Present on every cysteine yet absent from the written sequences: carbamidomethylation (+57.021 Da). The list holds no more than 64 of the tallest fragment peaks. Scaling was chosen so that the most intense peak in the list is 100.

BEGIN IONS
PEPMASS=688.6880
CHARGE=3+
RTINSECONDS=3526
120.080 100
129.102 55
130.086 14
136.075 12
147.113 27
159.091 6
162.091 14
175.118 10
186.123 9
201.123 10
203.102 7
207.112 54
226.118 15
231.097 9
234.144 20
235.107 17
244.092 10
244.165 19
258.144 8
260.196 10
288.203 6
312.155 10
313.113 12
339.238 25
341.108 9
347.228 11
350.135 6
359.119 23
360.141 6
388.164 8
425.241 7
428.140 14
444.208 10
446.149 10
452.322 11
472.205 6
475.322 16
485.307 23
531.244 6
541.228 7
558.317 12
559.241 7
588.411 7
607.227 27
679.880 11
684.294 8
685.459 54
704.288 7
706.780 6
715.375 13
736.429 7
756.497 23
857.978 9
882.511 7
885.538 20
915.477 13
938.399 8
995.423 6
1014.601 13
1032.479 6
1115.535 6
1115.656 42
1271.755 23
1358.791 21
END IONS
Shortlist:
* FSN(deam)GADLSGVTEEAPLKLSK, very high
Modifications: deamidation on N3
Formula: C90H146N22O33
Calculated mass: 2063.0423 Da
Intensity explained: 56%
Cleavages seen: 12 of 19
Observed mass: 2063.042 Da
Peaks accounted for:
immonium F 120.080
y1-H2O 129.102
y1-NH3 130.086
y1 147.113
int(LS) 201.123
int(TE-CO) 203.102
a2 207.112
int(TE) 231.097
y2 234.144
b2 235.107
int(N(deam)GA) 244.092
int(LSG) 258.144
int(PLK) 339.238
y3 347.228
b3 350.135
int(N(deam)GAD) 359.119
int(TEE) 360.141
int(PLKL) 452.322
y4 475.322
y10++ 558.317
y5 588.411
y13++ 679.880
y6 685.459
y7 756.497
y8 885.538
y18++ 915.477

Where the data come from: The sample under study is from Homo sapiens. Fragmentation: HCD.